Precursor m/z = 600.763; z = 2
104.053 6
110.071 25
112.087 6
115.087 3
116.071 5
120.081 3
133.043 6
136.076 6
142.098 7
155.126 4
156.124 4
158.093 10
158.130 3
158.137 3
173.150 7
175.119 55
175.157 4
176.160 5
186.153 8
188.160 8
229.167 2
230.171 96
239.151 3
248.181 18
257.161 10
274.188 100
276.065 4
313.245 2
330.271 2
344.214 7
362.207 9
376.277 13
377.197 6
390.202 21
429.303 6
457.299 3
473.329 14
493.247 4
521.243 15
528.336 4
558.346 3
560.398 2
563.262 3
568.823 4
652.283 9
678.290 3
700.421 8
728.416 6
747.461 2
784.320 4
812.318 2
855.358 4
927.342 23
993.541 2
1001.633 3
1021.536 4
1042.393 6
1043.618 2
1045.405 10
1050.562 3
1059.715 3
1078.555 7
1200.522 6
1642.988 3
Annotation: 274.188 [y2+] | 230.171 [intact tag] | 175.119 [y1+] | 927.342 [b5+] | 390.202 [b1+] | 521.243 [b2+] | 158.093 [y1-NH3+] | 257.161 [y2-NH3+] | 362.207 [a1+] | 652.283 [b3+] | 133.043 [Imm-C(cam)] | 112.087 [Imm-R-NH3] | 1200.522 [precursor+] | 104.053 [Imm-M] | 784.320 [a4+] | 276.065 [int C(+57.02)D] | 493.247 [a2+] | 812.318 [b4+]
Possible identities:
1. (+229.16)-C(+57.02)MMC(+57.02)DVR (prob. 98%)
Elemental formula: C43[13C]4H82N13[15N]O14S4
Theoretical neutral mass: 1199.5122 Da
Share of listed intensity explained: 60%
Cleavages seen: 6 of 6
Species: Homo sapiens
Observed mass: 1199.511 Da

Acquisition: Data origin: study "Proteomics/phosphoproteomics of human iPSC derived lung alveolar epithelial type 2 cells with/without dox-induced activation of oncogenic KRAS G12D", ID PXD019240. The sample was taken from Homo sapiens. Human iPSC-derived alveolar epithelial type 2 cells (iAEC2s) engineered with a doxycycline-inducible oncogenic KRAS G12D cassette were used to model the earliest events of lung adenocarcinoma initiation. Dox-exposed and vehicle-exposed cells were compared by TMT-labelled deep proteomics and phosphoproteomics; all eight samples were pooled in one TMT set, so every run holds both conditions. Recorded for this sample: strain: iPSC line with NKX2-1 GFP and SFTPC tdTomato reporters; material: iPSC-derived alveolar epithelial type 2 cells; genotype: doxycycline-inducible KRAS G12D in AAVS1; extract: whole proteome; tmt mix: doxycycline vs vehicle. Protein digestion was performed with trypsin. Analysis was carried out on Q Exactive HF-X. Fragment m/z values are singly charged equivalents where a charge could be assigned, and as recorded otherwise.